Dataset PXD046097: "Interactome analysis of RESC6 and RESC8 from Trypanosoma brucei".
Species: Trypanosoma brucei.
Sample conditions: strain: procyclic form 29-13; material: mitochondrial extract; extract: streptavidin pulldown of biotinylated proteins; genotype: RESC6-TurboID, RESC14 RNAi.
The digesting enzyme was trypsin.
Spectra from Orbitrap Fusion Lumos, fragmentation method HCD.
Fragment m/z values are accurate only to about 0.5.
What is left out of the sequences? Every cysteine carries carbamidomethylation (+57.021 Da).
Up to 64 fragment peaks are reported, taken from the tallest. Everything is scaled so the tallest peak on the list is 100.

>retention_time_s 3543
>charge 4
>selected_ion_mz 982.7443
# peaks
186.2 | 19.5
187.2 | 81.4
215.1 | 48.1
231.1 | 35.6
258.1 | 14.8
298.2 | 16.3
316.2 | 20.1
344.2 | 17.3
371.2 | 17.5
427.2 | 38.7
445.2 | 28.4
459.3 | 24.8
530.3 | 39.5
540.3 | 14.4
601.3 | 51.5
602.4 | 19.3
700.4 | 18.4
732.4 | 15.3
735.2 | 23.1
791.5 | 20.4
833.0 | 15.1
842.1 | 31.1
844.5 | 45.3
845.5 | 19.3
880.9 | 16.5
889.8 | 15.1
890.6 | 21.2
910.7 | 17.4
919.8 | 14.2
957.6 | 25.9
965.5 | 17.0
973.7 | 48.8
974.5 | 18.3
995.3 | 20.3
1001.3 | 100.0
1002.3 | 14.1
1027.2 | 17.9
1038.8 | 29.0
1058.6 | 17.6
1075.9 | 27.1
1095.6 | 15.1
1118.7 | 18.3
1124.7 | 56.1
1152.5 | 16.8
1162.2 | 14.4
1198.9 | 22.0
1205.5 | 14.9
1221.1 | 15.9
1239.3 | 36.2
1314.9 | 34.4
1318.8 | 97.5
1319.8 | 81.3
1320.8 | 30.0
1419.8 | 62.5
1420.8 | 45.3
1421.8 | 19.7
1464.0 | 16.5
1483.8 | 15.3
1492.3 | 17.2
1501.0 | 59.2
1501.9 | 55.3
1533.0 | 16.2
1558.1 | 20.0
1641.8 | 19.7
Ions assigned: y4 459.3 | y5 530.3 | y6 601.3 | y7 700.4 | y9 844.5 | y10 957.6 | y11 1058.6 | y13 1318.8 | y14 1419.8 | y15 1533.0 | y19++ 1001.3 | y22++ 1152.5 | y23++ 1221.1 | y25++ 1314.9 | y26+++ 919.8 | y28++ 1501.0 | y29+++ 1038.8 | y31+++ 1124.7 | y32+++ 1162.2 | b2 215.1 | b3 316.2 | b4 445.2 | b21++ 1198.9 | b3-H2O 298.2 | b4-H2O 427.2 | b5-H2O 540.3 | a2 187.2 | y6 M+1 602.4 | y9 M+1 845.5 | y13 M+1 1319.8 | y14 M+1 1420.8
Assignment: TLTEIEQLPFQSTHNTSDESHITPYTLGSVAAGVQR
Confidence: firm
Theoretical neutral mass: 3926.9286 Da | Mass error: +4.9 ppm | Share of listed intensity explained: 62% | Bond coverage: 21 of 35 | Stretches of unproven order: T1-L2, E6-Q7, P9-F10, S12-T13, N15-S17, D18-H21, P24-Y25, G28-S29, G33-R36